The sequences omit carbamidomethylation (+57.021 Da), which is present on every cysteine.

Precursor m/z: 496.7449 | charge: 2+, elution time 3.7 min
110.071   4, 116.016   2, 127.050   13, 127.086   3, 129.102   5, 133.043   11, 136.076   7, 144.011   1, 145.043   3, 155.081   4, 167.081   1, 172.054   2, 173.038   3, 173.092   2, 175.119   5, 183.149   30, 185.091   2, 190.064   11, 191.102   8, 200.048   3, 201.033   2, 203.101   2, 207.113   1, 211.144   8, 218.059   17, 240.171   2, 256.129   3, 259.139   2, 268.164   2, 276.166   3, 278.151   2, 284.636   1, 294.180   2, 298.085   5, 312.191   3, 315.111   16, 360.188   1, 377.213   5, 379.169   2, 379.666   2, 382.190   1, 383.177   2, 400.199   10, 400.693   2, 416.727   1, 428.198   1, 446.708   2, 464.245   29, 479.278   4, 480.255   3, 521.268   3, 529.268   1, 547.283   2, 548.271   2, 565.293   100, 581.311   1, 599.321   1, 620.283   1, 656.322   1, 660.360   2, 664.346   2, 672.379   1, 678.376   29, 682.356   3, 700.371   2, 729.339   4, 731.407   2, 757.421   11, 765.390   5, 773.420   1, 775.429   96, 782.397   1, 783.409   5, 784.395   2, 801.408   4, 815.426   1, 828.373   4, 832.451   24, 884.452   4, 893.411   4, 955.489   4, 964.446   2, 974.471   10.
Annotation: 175.119 -> y(1) +R, 276.166 -> y(2) +T, 377.213 -> y(3) +T, 464.245 -> y(4) +S, 565.293 -> y(5) +T, 678.376 -> y(6) +I, 775.429 -> y(7) +P, 832.451 -> y(8) +G, 416.727 -> y(8)++, 218.059 -> b(2) +CG, 315.111 -> b(3) +P, 428.198 -> b(4) +I, 259.139 -> y(2)-NH3, 360.188 -> y(3)-NH3, 547.283 -> y(5)-H2O, 548.271 -> y(5)-NH3, 660.360 -> y(6)-H2O, 757.421 -> y(7)-H2O, 815.426 -> y(8)-NH3, 200.048 -> b(2)-H2O, 133.043 -> a(1), 190.064 -> a(2), 400.199 -> a(4), 127.086 -> int GP-CO, 155.081 -> int GP, 183.149 -> int PI-CO, 185.091 -> int TT-H2O, 203.101 -> int TT, 211.144 -> int PI, 268.164 -> int GPI, 294.180 -> int PIT-H2O, 312.191 -> int PIT
Sequence: CGPITSTTR
Confidence in the match: 99%
Elemental formula: C39H69N13O15S
Intensity explained: 74%
Neutral mass: 991.475 Da
Order not fixed by the main ion series: none

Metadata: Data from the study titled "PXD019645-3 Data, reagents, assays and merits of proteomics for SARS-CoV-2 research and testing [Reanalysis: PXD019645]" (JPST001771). Sample conditions: material: cells. Protease used: trypsin. Instrument for these spectra: Orbitrap Fusion Lumos.